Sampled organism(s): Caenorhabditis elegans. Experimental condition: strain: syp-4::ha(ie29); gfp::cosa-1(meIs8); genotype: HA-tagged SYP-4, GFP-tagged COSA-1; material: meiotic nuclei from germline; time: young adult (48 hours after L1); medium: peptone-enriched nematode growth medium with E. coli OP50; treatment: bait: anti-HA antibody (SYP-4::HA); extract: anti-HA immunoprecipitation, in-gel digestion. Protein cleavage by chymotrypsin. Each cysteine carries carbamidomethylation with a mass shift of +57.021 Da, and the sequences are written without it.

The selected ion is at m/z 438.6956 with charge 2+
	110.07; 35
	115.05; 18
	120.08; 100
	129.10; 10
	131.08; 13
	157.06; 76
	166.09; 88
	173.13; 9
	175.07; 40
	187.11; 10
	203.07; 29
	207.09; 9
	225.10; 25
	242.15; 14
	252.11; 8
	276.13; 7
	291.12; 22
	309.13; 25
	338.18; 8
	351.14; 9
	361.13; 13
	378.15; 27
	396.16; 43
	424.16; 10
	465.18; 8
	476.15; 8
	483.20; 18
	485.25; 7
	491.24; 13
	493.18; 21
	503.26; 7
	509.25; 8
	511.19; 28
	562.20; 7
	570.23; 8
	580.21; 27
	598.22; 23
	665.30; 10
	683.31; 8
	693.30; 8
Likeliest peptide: SDGNHSLF
Chance of being right: 99%
Modified residues: none
Chemical formula: C37H53N11O14
Calculated mass: 875.3773 Da
Precursor error: -0.8 ppm
Bond coverage: 5 of 7
Species: Caenorhabditis elegans
Peak annotations:
110.07: immonium H
120.08: immonium F
166.09: y1
175.07: a2
203.07: b2
207.09: internal-HS-H2O
225.10: internal-HS
252.11: internal-NH
309.13: internal-GNH
338.18: internal-HSL
396.16: internal-GNHS
424.16: internal-DGNH
483.20: a5
485.25: y4-H2O
493.18: b5-H2O
503.26: y4
511.19: b5
570.23: a6
580.21: b6-H2O
598.22: b6
693.30: b7-H2O